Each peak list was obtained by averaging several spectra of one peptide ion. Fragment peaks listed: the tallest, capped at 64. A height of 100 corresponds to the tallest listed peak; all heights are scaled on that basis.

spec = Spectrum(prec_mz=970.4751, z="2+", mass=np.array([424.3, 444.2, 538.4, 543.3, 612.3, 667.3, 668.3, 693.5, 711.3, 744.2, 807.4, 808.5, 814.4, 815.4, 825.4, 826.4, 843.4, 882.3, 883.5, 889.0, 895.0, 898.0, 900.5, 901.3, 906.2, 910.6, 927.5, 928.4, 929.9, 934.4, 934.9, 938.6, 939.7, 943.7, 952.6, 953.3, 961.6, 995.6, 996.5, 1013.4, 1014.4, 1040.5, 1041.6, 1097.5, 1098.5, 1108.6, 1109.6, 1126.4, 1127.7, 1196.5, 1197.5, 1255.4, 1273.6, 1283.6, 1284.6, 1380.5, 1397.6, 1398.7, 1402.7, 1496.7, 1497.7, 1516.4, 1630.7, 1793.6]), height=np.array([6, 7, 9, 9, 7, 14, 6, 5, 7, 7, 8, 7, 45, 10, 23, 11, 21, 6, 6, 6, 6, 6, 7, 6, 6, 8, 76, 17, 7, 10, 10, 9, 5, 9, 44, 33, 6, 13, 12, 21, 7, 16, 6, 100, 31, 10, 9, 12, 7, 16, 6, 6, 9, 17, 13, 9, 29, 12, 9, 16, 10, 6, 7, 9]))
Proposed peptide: DASAVVNSVGILM[+15.9949]ENNYK 99%
Matched intensity: 68%
Protein match: Ubiquinone biosynthesis protein coq11, mitochondrial (coq11, O74482)
Position in protein: 68-85
Taxon: Schizosaccharomyces pombe
Stretches of unproven order: D1-V5, Y17-K18
Peak labels:
424.3 → y3
444.2 → b5
538.4 → y4
543.3 → b6
667.3 → y5
668.3 → y5 isotope
744.2 → b8
814.4 → y6
815.4 → y6 isotope
825.4 → b9-H2O
843.4 → b9
882.3 → b10-H2O
900.5 → b10
927.5 → y7
928.4 → y7 isotope
961.6 → p-H2O 2+
995.6 → b11-H2O
1013.4 → b11
1014.4 → b11 isotope
1040.5 → y8
1041.6 → y8 isotope
1097.5 → y9
1098.5 → y9 isotope
1108.6 → b12-H2O
1196.5 → y10
1197.5 → y10 isotope
1273.6 → b13
1283.6 → y11
1284.6 → y11 isotope
1397.6 → y12
1398.7 → y12 isotope
1402.7 → b14
1496.7 → y13
1497.7 → y13 isotope
1630.7 → b16

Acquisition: The material is from Schizosaccharomyces pombe. Which fragmentation method? CID. Expect fragment mass errors of up to 0.5 m/z.